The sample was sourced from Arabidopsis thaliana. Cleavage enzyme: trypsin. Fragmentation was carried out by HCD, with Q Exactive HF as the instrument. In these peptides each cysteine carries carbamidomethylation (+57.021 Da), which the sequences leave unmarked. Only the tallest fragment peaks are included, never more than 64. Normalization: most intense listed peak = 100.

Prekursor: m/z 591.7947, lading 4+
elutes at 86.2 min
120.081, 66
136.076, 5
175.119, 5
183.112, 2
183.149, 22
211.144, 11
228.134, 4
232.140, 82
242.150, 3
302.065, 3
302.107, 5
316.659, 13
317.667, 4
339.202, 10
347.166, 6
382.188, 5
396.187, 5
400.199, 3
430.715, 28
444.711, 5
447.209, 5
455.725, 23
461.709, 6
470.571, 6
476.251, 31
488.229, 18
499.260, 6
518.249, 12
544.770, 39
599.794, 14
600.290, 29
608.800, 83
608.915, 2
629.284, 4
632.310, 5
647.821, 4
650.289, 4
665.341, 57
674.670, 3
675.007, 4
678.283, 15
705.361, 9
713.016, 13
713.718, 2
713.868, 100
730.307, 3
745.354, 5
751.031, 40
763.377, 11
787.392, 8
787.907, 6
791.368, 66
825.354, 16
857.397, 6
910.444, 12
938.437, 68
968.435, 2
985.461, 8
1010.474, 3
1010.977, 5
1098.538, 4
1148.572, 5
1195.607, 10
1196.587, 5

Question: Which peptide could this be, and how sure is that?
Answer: INDRYEFPLQLDLDREDGR
Confidence: 99%

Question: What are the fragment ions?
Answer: F immonium (120.081); Y immonium (136.076); y1 (175.119); int(PL-CO) (183.149); int(PL) (211.144); b2 (228.134); y2 (232.140); int(LQ) (242.150); y5++ (316.659); int(PLQ) (339.202); y3 (347.166); b6++ (396.187); y7++ (430.715); y12+++ (476.251); y8++ (488.229); b4 (499.260); b8++ (518.249); y9++ (544.770); y10-H2O++ (599.794); y10-NH3++ (600.290); y10++ (608.800); y5 (632.310); y11++ (665.341); y16+++ (674.670); y16+++ 13C (675.007); y12-NH3++ (705.361); y17+++ (713.016); y12++ (713.868); y6-NH3 (730.307); y18+++ (751.031); a6 (763.377); b6 (791.368); a7 (910.444); b7 (938.437); b9 (1148.572)

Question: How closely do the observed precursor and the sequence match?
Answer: The theoretical value, m/z 591.7949, yields a relative error of -0.4 ppm.

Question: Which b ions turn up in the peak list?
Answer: b2, b4, b6, b7, b8 and b9.

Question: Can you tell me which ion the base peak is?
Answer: The m/z 713.868 peak is y12++, meaning the last 12 residues (PLQLDLDREDGR), charge 2+.